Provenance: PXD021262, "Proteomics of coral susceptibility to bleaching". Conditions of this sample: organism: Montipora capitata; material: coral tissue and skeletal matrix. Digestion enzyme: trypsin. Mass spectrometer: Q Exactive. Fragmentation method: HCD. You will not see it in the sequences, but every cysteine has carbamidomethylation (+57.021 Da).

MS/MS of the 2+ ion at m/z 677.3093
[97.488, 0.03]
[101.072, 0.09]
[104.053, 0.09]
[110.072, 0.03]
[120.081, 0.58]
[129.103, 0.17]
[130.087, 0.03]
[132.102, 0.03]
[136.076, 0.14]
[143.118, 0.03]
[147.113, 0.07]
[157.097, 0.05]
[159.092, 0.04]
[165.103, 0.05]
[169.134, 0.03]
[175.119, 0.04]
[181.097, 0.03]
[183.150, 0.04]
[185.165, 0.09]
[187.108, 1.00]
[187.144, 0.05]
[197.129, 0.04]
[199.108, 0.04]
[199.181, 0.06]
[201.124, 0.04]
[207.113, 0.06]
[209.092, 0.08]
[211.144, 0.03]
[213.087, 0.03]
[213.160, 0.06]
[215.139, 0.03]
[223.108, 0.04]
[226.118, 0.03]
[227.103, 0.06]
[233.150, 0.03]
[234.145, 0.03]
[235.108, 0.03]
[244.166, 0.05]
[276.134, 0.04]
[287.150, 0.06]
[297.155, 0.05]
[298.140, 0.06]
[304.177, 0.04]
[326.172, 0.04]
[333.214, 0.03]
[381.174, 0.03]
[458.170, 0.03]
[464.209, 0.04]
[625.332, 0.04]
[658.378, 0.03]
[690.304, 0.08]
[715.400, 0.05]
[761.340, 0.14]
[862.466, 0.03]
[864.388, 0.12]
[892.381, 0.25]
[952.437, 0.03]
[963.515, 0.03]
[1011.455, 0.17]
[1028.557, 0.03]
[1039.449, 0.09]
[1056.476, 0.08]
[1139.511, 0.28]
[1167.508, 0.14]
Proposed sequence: FRCPEAMFQPA
How sure: almost certain
Calculated mass: 1352.6006 Da
Explained intensity: 66%
Bond coverage: 7 of 10
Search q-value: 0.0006
Neutral mass: 1352.604 Da
Peptide ends: one end was not made by the enzyme
Order taken from the database: F1-R2, P4-E5, P10-A11
What each peak is:
187.11: y2
304.18: b2
464.21: b3
690.30: b5
761.34: b6
381.17: b6++
892.38: b7
1039.45: b8
1167.51: b9
297.16: y3-H2O
298.14: y3-NH3
287.15: b2-NH3
864.39: a7
1011.46: a8
1139.51: a9
199.11: internal PE-CO
209.09: internal PE-H2O
226.12: internal QP
227.10: internal PE
276.13: internal FQ
458.17: internal CPEA
101.07: imm. Q
104.05: imm. M
120.08: imm. F